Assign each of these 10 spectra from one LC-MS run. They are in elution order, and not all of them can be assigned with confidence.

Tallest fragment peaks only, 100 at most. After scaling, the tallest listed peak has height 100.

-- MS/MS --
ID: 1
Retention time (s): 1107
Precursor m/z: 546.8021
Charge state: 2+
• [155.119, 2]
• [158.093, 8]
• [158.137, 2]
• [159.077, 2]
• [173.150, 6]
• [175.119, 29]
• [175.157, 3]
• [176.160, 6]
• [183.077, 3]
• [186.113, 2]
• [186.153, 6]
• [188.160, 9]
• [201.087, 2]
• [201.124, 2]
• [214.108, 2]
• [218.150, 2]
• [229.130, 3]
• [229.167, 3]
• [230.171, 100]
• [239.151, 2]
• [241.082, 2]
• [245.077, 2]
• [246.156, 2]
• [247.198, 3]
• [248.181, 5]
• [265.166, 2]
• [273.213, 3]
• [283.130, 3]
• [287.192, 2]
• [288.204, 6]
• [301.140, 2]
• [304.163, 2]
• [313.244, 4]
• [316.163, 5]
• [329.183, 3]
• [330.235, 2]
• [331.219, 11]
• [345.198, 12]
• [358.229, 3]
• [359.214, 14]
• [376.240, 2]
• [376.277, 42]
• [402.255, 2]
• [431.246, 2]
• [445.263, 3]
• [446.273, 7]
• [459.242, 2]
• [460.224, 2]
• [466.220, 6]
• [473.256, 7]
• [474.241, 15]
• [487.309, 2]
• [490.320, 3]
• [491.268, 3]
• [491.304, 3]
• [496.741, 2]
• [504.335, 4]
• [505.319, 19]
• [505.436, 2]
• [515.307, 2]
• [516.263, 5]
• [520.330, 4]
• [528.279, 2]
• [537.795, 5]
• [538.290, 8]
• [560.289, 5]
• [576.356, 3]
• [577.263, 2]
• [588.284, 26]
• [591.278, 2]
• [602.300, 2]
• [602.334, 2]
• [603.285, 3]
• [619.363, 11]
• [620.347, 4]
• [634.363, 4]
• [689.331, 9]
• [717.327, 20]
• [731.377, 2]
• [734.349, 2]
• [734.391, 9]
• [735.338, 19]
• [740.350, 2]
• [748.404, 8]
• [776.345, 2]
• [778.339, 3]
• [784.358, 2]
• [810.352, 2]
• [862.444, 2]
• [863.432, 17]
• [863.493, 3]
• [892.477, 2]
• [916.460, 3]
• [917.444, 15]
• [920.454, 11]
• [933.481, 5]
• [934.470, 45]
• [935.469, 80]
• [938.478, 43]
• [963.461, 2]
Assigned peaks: y1 +R 175.119, y2 +L 288.204, y5 +IM[+15.9949]A 619.363, y6 +E 748.404, b1 +[+229.1629]-D 345.198, b2 +E 474.241, y1-NH3 158.093, y5-NH3 602.334, y6-NH3 731.377, parent-H2O^2 537.795, parent-NH3^2 538.290, tag ion 230.171
Likeliest peptide: [+229.1629]-DEIM[+15.9949]ALR (60%)
Observed mass: 1091.590 Da

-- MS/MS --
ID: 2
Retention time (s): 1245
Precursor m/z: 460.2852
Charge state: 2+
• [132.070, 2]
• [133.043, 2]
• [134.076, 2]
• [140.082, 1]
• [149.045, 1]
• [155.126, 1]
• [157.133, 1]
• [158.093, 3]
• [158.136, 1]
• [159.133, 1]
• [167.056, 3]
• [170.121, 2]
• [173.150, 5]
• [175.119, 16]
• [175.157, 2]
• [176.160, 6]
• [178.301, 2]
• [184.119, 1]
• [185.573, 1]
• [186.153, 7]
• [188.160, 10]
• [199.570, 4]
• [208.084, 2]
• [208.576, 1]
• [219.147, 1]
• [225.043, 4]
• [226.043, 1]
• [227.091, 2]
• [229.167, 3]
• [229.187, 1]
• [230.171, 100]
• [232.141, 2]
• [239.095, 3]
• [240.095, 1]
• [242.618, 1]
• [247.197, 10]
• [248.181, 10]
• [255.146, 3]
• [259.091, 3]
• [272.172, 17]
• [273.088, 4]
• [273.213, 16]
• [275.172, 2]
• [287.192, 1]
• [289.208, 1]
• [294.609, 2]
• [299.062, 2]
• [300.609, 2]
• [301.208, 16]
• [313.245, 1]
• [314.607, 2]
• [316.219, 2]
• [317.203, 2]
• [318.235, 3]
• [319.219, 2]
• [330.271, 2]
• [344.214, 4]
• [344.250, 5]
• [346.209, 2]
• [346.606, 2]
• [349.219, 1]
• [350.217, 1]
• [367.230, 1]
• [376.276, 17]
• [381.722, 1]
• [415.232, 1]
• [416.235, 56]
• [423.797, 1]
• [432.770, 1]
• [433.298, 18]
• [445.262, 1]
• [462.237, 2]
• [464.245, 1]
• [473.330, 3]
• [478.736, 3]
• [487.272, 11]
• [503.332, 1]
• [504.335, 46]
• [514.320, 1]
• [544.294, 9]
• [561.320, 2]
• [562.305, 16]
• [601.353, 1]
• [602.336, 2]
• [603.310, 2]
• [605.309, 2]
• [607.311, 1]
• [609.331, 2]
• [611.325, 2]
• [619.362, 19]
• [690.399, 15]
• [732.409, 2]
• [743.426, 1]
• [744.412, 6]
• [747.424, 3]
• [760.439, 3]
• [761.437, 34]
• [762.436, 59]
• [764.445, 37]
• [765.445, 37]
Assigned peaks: no ion series assigned
Likeliest peptide: no confident match
Observed mass: 918.556 Da

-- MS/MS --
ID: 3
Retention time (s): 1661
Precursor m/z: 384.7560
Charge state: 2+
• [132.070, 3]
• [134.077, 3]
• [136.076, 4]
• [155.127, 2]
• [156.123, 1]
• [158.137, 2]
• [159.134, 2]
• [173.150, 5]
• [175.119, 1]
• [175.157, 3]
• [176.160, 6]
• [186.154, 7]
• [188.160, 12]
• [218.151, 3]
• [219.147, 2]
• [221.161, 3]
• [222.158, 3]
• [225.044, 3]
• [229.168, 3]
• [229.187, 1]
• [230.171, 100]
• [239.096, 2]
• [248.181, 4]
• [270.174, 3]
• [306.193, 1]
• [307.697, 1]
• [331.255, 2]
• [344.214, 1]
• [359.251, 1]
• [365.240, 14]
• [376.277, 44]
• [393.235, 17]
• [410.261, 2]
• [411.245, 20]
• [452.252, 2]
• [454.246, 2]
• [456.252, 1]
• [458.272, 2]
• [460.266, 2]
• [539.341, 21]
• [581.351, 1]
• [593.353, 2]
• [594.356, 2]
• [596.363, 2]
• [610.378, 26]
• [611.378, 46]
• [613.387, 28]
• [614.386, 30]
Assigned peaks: no ion series assigned
Likeliest peptide: no peptide assigned
Observed mass: 767.497 Da

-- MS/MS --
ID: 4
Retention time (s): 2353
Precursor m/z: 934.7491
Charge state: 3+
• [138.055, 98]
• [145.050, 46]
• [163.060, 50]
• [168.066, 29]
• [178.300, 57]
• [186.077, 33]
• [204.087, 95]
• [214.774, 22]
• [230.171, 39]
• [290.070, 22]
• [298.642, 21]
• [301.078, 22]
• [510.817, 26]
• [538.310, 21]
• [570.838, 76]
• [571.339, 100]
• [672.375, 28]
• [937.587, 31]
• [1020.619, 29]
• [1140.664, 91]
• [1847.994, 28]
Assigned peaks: no ion series assigned
Likeliest peptide: none found
Observed mass: 2801.225 Da

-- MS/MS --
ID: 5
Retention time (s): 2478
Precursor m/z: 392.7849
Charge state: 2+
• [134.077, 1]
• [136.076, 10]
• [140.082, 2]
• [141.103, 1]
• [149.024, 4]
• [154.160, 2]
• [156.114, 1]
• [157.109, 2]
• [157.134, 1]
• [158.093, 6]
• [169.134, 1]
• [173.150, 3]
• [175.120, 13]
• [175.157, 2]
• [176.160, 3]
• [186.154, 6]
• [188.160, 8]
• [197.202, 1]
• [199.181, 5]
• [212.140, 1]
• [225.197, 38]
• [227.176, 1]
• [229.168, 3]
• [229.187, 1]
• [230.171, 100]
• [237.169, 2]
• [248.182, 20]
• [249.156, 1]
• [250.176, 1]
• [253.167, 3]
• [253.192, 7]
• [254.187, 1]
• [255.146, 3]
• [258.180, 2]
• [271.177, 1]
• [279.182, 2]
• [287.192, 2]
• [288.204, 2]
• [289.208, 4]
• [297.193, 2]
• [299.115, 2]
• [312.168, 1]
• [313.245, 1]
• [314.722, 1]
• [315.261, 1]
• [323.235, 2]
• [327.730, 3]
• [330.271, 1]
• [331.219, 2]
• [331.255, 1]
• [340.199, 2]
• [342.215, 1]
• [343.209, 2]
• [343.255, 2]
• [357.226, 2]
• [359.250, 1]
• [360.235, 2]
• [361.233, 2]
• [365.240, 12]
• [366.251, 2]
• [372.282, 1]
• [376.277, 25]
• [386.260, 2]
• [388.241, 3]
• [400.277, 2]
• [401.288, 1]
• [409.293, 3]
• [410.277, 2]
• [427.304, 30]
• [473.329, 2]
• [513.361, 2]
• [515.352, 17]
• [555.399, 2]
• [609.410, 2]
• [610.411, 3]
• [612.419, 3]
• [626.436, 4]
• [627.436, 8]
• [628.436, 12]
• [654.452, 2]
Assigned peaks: no ion series assigned
Likeliest peptide: no peptide assigned
Observed mass: 783.555 Da

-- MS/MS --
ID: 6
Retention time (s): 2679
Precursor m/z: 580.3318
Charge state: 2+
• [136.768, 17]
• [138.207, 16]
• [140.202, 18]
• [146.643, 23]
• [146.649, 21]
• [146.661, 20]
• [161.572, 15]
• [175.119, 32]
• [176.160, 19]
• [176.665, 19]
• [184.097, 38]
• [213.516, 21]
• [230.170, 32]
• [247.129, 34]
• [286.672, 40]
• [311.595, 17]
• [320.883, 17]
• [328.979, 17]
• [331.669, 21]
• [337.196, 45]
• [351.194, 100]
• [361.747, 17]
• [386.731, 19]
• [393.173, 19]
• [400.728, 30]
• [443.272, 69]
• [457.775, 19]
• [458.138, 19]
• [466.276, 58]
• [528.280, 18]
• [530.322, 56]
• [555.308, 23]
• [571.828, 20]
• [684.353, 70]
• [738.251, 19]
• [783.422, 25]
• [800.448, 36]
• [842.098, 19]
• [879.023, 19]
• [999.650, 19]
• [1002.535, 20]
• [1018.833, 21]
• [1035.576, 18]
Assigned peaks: no ion series assigned
Likeliest peptide: no peptide assigned
Observed mass: 1158.649 Da

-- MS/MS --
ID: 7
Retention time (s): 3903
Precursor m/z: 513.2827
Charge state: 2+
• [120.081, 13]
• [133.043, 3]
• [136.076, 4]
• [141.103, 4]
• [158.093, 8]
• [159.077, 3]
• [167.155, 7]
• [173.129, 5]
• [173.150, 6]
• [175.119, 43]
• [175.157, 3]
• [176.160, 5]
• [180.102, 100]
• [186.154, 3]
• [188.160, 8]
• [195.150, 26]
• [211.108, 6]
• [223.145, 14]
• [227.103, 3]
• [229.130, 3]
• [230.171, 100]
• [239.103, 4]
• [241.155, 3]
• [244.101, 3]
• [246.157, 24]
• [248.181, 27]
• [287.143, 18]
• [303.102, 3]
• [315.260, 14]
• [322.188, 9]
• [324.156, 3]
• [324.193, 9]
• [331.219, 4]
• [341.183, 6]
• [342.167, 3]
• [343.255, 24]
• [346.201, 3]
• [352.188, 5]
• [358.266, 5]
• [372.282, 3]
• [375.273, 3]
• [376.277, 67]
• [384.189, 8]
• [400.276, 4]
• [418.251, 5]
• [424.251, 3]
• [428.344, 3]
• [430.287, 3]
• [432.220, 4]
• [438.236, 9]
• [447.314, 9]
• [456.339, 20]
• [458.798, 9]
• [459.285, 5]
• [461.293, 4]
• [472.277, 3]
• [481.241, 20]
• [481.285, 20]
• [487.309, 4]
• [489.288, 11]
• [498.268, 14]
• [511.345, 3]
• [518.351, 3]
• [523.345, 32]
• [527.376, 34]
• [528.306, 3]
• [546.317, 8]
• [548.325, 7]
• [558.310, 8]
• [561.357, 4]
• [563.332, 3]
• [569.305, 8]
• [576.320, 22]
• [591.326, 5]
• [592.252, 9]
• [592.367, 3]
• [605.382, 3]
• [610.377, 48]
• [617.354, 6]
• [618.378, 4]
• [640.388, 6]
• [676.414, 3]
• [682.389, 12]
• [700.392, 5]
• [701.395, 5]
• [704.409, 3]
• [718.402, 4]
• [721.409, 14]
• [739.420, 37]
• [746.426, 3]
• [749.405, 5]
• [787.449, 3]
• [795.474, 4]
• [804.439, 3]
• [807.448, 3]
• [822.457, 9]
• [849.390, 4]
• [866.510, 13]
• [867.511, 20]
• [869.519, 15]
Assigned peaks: no ion series assigned
Likeliest peptide: unknown
Observed mass: 1024.551 Da
Seems to contain ions of: [+229.1629]-TSASIGSLC[+57.0215]ADAR, 3+, precursor 513.27. Ions: y1 175.119, y2 246.157, b2 418.251, y4 432.220, b3 489.288, b4 576.320, y5 592.252, b6 746.426, y8 849.390

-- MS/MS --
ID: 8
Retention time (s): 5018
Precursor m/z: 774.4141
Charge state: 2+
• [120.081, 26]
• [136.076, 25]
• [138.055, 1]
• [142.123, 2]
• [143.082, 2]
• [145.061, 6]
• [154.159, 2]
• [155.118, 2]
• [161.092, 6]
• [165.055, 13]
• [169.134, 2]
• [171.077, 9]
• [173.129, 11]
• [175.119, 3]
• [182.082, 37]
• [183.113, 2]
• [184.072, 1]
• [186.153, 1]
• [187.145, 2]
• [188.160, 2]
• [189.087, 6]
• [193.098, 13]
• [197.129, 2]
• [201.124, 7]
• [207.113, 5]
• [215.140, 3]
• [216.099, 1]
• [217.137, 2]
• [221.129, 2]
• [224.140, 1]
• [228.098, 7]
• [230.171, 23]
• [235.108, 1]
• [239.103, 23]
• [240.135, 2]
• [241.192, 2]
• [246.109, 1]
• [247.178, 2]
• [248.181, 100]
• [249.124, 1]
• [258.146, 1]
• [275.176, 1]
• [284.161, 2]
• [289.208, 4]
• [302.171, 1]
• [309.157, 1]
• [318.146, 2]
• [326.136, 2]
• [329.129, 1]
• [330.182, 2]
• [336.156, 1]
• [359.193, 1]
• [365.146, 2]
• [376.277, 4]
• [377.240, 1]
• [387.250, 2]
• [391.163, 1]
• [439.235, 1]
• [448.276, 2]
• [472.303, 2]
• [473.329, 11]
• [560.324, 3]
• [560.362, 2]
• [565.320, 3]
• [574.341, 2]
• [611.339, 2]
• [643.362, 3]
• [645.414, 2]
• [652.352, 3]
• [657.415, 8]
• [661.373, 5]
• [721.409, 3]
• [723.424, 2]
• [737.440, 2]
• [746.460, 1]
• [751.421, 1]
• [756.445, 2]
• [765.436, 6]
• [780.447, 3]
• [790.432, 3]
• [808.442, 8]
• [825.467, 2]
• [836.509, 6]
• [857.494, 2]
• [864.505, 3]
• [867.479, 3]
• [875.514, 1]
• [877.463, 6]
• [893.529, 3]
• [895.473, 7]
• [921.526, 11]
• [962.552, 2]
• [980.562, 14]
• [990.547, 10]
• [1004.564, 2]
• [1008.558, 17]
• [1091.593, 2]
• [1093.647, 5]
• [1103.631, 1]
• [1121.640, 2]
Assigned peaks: no ion series assigned
Likeliest peptide: unidentified
Observed mass: 1546.814 Da

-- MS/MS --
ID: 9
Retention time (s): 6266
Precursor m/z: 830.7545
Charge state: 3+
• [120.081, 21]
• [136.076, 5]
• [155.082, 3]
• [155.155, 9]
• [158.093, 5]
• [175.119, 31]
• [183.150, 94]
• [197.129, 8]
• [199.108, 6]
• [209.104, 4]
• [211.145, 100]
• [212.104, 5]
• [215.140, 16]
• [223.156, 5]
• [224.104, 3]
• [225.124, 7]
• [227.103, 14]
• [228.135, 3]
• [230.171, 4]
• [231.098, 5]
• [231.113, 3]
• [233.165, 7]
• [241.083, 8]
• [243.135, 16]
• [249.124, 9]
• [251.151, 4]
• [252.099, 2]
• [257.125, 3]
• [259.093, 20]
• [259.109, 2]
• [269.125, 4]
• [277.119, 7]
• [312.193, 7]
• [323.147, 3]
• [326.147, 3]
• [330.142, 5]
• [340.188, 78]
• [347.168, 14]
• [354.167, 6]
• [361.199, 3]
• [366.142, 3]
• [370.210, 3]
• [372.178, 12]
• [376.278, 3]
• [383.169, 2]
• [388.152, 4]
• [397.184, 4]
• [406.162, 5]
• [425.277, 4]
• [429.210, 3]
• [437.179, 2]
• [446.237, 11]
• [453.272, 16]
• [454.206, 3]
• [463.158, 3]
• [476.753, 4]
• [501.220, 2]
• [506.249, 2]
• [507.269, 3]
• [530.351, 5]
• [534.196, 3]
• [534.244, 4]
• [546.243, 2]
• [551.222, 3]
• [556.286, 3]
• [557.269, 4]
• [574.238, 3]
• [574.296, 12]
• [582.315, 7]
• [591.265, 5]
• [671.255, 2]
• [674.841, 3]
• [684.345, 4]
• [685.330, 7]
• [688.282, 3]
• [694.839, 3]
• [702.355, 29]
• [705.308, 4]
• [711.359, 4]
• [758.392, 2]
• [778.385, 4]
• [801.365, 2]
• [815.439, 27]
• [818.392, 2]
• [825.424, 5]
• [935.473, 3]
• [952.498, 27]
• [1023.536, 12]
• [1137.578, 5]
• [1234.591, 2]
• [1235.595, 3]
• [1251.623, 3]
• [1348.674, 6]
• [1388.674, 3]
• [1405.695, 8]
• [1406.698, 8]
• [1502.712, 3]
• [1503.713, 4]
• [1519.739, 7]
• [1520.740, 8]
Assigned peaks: no ion series assigned
Likeliest peptide: not identified
Observed mass: 2489.242 Da

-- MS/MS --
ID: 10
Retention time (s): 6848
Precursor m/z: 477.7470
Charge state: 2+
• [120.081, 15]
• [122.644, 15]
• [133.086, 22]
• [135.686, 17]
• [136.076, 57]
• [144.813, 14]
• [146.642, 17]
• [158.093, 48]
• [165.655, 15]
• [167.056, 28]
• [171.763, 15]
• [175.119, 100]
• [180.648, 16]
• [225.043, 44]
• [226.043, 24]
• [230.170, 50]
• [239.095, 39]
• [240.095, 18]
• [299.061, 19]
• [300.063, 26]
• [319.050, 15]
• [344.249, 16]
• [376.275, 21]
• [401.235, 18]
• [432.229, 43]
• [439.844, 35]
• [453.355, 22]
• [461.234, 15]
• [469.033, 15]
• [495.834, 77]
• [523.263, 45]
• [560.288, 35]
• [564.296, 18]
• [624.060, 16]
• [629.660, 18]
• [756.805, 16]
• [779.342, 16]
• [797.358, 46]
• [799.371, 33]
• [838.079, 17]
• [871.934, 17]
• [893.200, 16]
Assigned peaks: no ion series assigned
Likeliest peptide: unknown
Observed mass: 953.479 Da

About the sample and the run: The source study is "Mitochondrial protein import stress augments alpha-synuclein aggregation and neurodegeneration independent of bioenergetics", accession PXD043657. Sample organism: Mus musculus. The sample: material: spinal cord, Triton X-100 insoluble fraction; extract: 0.5% Triton X-100 insoluble fraction. The proteins had been digested by trypsin. Instrument = Orbitrap Fusion Lumos.